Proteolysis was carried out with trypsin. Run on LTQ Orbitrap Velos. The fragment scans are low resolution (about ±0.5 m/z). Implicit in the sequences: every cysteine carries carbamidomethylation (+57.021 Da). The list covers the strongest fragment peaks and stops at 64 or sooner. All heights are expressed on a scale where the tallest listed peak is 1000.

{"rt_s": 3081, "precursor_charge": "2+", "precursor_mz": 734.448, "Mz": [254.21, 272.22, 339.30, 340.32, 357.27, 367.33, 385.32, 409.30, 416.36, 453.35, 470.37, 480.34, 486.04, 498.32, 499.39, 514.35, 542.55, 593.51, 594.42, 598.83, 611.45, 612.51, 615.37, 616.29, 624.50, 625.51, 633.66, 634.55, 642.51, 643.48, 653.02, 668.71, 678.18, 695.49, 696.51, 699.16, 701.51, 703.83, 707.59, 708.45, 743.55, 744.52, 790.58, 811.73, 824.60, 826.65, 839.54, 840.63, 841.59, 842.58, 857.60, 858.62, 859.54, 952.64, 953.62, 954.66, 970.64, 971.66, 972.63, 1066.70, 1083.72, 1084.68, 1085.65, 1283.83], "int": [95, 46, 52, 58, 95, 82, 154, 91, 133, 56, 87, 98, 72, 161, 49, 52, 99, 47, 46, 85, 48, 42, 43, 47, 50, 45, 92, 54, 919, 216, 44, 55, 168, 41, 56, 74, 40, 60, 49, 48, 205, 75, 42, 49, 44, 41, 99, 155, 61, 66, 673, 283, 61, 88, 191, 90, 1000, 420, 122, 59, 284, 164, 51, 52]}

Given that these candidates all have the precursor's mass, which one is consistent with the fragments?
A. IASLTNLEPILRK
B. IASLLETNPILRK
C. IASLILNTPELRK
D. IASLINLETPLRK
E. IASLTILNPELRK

Candidate C, IASLILNTPELRK. Matched b and y ions: 11 for A, 14 for B, 16 for C, 14 for D and 11 for E.

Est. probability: 0.99
Assignments: {"y3": 416.36, "y5": 642.51, "y6": 743.55, "y7": 857.60, "y8": 970.64, "y8++": 486.04, "y9": 1083.72, "y9++": 542.55, "y10++": 598.83, "y11": 1283.83, "y12++": 678.18, "b3": 272.22, "b4": 385.32, "b5": 498.32, "b6": 611.45, "b8": 826.65, "y5-H2O": 624.50, "y7-H2O": 839.54, "y8-H2O": 952.64, "y8-NH3": 953.62, "y9-NH3": 1066.70, "y11-H2O++": 633.66, "b3-H2O": 254.21, "b4-H2O": 367.33, "b5-H2O": 480.34, "b6-H2O": 593.51, "b7-H2O": 707.59, "a4": 357.27, "a5": 470.37, "b5 isotope": 499.39, "y5 isotope": 643.48, "y6 isotope": 744.52, "y7 isotope": 858.62, "y8-NH3 isotope": 954.66, "y8 isotope": 971.66, "y9 isotope": 1084.68}